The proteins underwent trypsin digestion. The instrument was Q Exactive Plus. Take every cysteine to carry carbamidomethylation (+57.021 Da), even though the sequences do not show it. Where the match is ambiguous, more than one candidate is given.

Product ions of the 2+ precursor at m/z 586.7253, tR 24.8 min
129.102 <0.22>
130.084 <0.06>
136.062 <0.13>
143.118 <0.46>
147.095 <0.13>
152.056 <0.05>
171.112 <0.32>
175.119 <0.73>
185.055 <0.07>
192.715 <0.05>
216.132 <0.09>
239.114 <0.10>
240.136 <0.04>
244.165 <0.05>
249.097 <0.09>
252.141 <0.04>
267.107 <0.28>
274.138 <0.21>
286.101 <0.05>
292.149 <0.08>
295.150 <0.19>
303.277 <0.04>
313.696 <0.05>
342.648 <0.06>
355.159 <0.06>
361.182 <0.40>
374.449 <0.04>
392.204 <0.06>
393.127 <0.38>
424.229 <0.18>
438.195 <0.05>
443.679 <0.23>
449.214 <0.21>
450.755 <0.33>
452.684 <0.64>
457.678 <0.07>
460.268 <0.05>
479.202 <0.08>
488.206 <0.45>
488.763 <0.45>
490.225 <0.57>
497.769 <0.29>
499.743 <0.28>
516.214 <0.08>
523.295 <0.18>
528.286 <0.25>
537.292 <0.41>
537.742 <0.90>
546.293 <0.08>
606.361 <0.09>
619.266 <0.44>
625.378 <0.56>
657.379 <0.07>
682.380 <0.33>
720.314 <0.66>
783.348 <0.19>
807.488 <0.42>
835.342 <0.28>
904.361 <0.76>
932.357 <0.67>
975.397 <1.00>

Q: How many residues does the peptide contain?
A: Residues: 10.

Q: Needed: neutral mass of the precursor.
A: First m/z − 1.00728, then × 2: 1171.436 Da.

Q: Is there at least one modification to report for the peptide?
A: Yes, this peptide carries phosphorylation on S3.

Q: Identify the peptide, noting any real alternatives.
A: VAS(ph)DTEEADR
Probability: 99%

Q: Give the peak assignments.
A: 143.118 a2, 171.112 b2, 175.119 y1, 240.136 b3-H3PO4, 355.159 b4-H3PO4, 361.182 y3, 452.684 y8-H3PO4²⁺, 488.206 y9-H3PO4²⁺, 490.225 y4, 537.742 precursor-H3PO4²⁺, 619.266 y5, 720.314 y6, 835.342 y7, 904.361 y8-H3PO4, 975.397 y9-H3PO4

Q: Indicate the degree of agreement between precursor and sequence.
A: -2.9 ppm, based on a calculated m/z of 586.7270.

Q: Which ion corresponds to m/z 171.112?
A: The ion b2 gives the peak at m/z 171.112; it corresponds to the first 2 residues (VA), charge 1+.

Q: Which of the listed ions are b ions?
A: b2.

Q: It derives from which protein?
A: Arginine-glutamic acid dipeptide repeats protein (RERE, Q9P2R6), residues 654 to 663.